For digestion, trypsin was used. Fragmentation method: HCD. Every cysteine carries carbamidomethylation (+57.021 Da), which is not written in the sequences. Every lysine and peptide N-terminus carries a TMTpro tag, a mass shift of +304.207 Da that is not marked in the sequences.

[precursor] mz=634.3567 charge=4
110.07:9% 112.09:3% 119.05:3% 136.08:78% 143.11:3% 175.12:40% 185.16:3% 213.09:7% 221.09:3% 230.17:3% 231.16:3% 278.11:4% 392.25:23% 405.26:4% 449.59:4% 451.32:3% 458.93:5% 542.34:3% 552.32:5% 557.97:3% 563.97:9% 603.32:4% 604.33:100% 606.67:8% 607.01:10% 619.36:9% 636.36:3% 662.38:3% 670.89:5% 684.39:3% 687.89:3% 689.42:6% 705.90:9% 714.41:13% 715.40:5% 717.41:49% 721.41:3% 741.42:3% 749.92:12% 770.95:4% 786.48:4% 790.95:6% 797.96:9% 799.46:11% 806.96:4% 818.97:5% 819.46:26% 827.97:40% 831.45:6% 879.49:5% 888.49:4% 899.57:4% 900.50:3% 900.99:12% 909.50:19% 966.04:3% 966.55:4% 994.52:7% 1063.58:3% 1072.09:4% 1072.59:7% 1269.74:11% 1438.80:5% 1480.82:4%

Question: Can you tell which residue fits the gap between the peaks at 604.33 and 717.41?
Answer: The gap equals 113.08 and corresponds to leucine or isoleucine (L/I), which has a residue mass of 113.08.

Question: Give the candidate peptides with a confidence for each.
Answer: SPDIYGGLSGAERELILQRR 99%

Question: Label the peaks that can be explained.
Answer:
* 175.12 = y(1)
* 542.34 = y(8)^2
* 670.89 = y(11)^2
* 714.41 = y(12)^2
* 770.95 = y(13)^2
* 799.46 = y(14)^2
* 827.97 = y(15)^2
* 552.32 = y(15)^3
* 909.50 = y(16)^2
* 606.67 = y(16)^3
* 966.04 = y(17)^2
* 1072.09 = y(19)^2
* 392.25 = b(1)
* 604.33 = b(3)
* 717.41 = b(4)
* 994.52 = b(7)
* 662.38 = y(11)-NH3^2
* 705.90 = y(12)-NH3^2
* 790.95 = y(14)-NH3^2
* 818.97 = y(15)-H2O^2
* 819.46 = y(15)-NH3^2
* 900.50 = y(16)-H2O^2
* 900.99 = y(16)-NH3^2
* 1063.58 = y(19)-NH3^2
* 689.42 = a(4)
* 213.09 = internal PD
* 221.09 = internal YG
* 278.11 = internal YGG
* 112.09 = imm. R-NH3
* 136.08 = imm. Y
* 607.01 = y(16)^3 isotope
* 966.55 = y(17)^2 isotope
* 1072.59 = y(19)^2 isotope

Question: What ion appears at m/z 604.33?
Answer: m/z 604.33 is labelled b(3), which refers to the first 3 residues (SPD), charge 1+.